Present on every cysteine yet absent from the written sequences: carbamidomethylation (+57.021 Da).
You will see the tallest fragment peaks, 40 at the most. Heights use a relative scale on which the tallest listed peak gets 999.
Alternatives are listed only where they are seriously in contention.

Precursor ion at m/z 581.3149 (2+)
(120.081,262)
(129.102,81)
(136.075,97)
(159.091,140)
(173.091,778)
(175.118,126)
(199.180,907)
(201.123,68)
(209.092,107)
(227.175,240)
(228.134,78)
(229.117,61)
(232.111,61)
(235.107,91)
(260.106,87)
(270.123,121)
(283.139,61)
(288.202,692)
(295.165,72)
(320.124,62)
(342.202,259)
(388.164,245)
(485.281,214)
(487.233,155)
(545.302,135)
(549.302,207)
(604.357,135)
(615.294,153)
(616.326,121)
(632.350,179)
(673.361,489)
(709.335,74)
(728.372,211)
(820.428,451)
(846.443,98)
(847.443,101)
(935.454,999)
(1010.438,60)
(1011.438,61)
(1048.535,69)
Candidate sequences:
- LIDFGAAADLR (confident, 99%)
Modifications: none | Calculated monoisotopic mass: 1160.6190 Da | Mass error: -3.2 ppm | Matched intensity: 56% | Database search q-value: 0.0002 | Observed mass: 1160.615 Da | Order taken from the database: G5-A6, A7-D9
Marked peaks:
(120.081,262) imm(F)
(129.102,81) n/a
(136.075,97) n/a
(159.091,140) n/a
(173.091,778) n/a
(175.118,126) y1
(199.180,907) a2
(201.123,68) int. ID-CO
(209.092,107) n/a
(227.175,240) b2
(228.134,78) n/a
(229.117,61) int. ID
(232.111,61) n/a
(235.107,91) n/a
(260.106,87) n/a
(270.123,121) n/a
(283.139,61) n/a
(288.202,692) y2
(295.165,72) n/a
(320.124,62) int. DFG
(342.202,259) b3
(388.164,245) n/a
(485.281,214) n/a
(487.233,155) n/a
(545.302,135) y5
(549.302,207) n/a
(604.357,135) n/a
(615.294,153) n/a
(616.326,121) n/a
(632.350,179) n/a
(673.361,489) y7
(709.335,74) n/a
(728.372,211) n/a
(820.428,451) y8
(846.443,98) n/a
(847.443,101) n/a
(935.454,999) y9
(1010.438,60) n/a
(1011.438,61) n/a
(1048.535,69) y10

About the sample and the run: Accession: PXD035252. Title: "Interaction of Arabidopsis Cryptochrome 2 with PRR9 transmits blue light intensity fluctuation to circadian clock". Organism of origin: Arabidopsis thaliana. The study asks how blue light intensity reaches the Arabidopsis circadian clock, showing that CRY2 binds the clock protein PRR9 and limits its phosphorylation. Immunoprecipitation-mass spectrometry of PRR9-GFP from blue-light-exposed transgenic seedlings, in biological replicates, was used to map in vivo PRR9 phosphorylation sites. Cleavage enzyme: trypsin. The instrument in this experiment was Orbitrap Fusion Lumos; ions were fragmented by HCD.